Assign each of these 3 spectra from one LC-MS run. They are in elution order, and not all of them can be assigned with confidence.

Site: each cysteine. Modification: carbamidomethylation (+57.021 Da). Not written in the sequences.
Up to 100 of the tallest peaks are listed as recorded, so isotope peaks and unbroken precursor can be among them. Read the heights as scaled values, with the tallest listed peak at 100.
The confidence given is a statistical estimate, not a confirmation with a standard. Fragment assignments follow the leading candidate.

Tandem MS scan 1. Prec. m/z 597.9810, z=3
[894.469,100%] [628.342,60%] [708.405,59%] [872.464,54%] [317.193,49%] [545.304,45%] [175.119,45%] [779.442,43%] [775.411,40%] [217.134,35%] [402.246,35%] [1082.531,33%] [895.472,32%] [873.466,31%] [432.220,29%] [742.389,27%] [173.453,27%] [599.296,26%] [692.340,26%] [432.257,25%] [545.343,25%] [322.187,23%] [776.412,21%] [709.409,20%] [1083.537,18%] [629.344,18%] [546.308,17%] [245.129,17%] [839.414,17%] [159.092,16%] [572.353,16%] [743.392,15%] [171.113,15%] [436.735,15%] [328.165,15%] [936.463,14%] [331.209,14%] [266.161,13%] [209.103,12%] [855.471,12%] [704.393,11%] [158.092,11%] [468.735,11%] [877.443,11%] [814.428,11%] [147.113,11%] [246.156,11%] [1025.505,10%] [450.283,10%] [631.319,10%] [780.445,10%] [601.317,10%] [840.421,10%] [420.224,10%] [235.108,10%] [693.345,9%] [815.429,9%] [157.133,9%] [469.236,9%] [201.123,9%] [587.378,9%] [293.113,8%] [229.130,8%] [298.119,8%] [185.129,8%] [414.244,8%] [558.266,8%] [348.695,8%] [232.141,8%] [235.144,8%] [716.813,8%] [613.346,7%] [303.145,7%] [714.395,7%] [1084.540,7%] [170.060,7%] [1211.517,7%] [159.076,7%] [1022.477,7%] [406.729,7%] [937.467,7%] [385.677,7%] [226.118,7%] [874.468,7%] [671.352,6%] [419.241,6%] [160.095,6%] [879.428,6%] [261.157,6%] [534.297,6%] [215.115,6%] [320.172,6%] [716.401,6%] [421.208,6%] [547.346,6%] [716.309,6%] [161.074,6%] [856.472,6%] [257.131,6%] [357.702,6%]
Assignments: 175.119: y1+ +R, 246.156: y2+ +A, 317.193: y3+ +A, 432.220: y4+ +D, 545.304: y5+ +L, 692.340: y6+ +M[Oxidation], 839.414: y7+ +F, 936.463: y8+ +P, 468.735: y8++, 185.129: b2+ +IA, 322.187: b3+ +H, 450.283: b4+ +K, 613.346: b5+ +Y, 742.389: b6+ +E, 855.471: b7+ +I, 158.092: y1-NH3+, 229.130: y2-NH3+, 628.342: y6-CH4SO+, 775.411: y7-CH4SO+, 872.464: y8-CH4SO+, 436.735: y8-CH4SO++, 217.134: b4-NH3++, 671.352: b11-H2O++, 157.133: a2+, 714.395: a6+, 421.208: internal-KYE, 558.266: internal-HKYE, 469.236: y8++ isotope, 546.308: y5+ isotope, 629.344: y6-CH4SO+ isotope, 693.345: y6+ isotope, 743.392: b6+ isotope, 776.412: y7-CH4SO+ isotope, 840.421: y7+ isotope, 856.472: b7+ isotope, 873.466: y8-CH4SO+ isotope, 874.468: y8-CH4SO+ 2nd isotope, 937.467: y8+ isotope
Putative peptide: IAHKYEIPFM[Oxidation]LDAAR with an M+1 precursor
Conf.: firm
Monoisotopic mass: 1789.9185 Da; Bond coverage: 13 of 14; Organism: Fusobacterium nucleatum; Order not shown by the fragments: I1-A2

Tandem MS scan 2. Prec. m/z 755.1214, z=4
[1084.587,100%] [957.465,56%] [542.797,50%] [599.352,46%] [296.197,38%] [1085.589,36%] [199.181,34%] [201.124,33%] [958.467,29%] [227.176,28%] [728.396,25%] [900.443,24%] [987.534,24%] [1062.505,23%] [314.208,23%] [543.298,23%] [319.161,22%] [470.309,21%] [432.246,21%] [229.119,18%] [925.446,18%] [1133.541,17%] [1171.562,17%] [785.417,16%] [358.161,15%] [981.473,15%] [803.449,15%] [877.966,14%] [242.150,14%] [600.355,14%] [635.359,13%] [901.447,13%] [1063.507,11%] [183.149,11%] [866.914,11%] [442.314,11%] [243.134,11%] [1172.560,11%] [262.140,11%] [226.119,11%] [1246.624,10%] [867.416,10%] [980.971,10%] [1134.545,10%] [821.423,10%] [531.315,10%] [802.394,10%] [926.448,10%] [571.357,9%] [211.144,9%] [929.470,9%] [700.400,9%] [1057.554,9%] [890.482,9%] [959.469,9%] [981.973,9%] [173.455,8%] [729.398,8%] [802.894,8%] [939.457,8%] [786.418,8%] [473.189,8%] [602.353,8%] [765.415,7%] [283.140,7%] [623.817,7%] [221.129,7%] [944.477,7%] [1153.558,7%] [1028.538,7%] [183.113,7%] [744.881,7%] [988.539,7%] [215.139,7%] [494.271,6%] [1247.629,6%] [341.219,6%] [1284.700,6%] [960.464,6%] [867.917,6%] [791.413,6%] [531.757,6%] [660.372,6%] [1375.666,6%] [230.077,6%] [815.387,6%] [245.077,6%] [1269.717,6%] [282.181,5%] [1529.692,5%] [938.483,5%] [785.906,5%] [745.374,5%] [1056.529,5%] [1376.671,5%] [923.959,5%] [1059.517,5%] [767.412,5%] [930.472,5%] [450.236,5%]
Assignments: 262.140: y2+ +DK, 319.161: y3+ +G, 432.246: y4+ +L, 531.315: y5+ +V, 602.353: y6+ +A, 765.415: y7+ +Y, 925.446: y8+ +C, 1062.505: y9+ +H, 531.757: y9++, 1133.541: y10+ +A, 1246.624: y11+ +L, 623.817: y11++, 1375.666: y12+ +E, 744.881: y13++ +L, 802.394: y14++ +D, 866.914: y15++ +E, 980.971: y17++ +DL, 470.309: b4+, 599.352: b5+ +E, 728.396: b6+ +E, 785.417: b7+ +G, 900.443: b8+ +D, 957.465: b9+ +G, 1056.529: b10+ +V, 1171.562: b11+ +D, 767.412: b7-H2O+, 939.457: b9-H2O+, 1153.558: b11-H2O+, 442.314: a4+, 571.357: a5+, 700.400: a6+, 929.470: a9+, 1028.538: a10+, 230.077: internal-GDG, 296.197: internal-LSL-H2O, 314.208: internal-LSL, 341.219: internal-AVLG, 358.161: internal-DLE, 473.189: internal-DLED, 600.355: b5+ isotope, 729.398: b6+ isotope, 786.418: b7+ isotope, 802.894: y14++ isotope, 867.416: y15++ isotope, 867.917: y15++ 2nd isotope, 901.447: b8+ isotope, 926.448: y8+ isotope, 930.472: a9+ isotope, 958.467: b9+ isotope, 959.469: b9+ 2nd isotope, 960.464: b9+ 3rd isotope, 981.473: y17++ isotope, 981.973: y17++ 2nd isotope, 1063.507: y9+ isotope, 1134.545: y10+ isotope, 1172.560: b11+ isotope, 1247.629: y11+ isotope, 1376.671: y12+ isotope
Putative peptide: RLSLEEGDGVDLEDLELAHCYAVLGDK with an M+1 precursor
Conf.: fair
Alternative assignments: RLSLEEGDGVDLEDIELAHCYAVLGDK with an M+1 precursor [speculative]

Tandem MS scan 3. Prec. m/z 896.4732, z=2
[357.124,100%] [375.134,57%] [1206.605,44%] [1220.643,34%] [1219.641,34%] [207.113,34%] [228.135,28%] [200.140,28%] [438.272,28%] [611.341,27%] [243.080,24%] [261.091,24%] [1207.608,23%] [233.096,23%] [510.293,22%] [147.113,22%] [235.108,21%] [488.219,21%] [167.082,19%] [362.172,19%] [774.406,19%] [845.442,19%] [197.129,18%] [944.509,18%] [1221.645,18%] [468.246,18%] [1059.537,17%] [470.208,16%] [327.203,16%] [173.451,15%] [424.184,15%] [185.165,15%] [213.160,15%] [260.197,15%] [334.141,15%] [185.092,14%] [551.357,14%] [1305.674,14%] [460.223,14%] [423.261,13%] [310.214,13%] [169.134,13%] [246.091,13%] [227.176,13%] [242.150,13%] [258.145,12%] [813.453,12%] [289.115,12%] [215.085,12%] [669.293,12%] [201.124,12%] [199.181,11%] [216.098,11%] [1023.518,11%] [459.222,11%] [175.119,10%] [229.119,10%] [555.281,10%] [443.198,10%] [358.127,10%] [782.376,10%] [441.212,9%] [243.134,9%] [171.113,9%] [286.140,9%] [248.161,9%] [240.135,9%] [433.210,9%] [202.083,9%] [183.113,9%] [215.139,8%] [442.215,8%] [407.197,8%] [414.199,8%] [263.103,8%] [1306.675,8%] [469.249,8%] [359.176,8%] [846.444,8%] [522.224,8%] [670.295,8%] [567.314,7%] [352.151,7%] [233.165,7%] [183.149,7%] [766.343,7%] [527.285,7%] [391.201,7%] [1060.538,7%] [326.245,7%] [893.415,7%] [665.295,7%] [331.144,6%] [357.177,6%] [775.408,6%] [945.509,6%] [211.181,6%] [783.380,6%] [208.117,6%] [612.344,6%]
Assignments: 147.113: y1+ +K, 407.197: y3+ +ME, 522.224: y4+ +D, 669.293: y5+ +F, 782.376: y6+ +I, 1023.518: y8+ +IQ, 1219.641: y10+ +PV, 171.113: b2+ +GI, 258.145: b3+ +S, 459.222: b5+ +SN, 893.415: y7-NH3+, 240.135: b3-H2O+, 441.212: b5-H2O+, 555.281: b6-NH3+, 670.295: y5+ isotope, 783.380: y6+ isotope, 1220.643: y10+ isotope, 1221.645: y10+ 2nd isotope
Putative peptide: GISSNIPVIQIFDMEK with an M+1 precursor
Conf.: good
Monoisotopic mass: 1789.9284 Da; Bond coverage: 10 of 15; Organism: Fusobacterium nucleatum; Order not shown by the fragments: G1-I2, S4-N5, P7-V8, I9-Q10, M14-E15

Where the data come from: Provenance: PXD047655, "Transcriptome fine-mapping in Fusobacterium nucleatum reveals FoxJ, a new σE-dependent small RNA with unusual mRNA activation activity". Biological source: Fusobacterium nucleatum subsp. nucleatum ATCC 23726. Recorded for this sample: strain: ATCC 23726; material: cells; genome: NZ_CP028109.1. The proteins were cleaved with trypsin. The peptide ions were fragmented by HCD; the mass spectrometer was Orbitrap Fusion.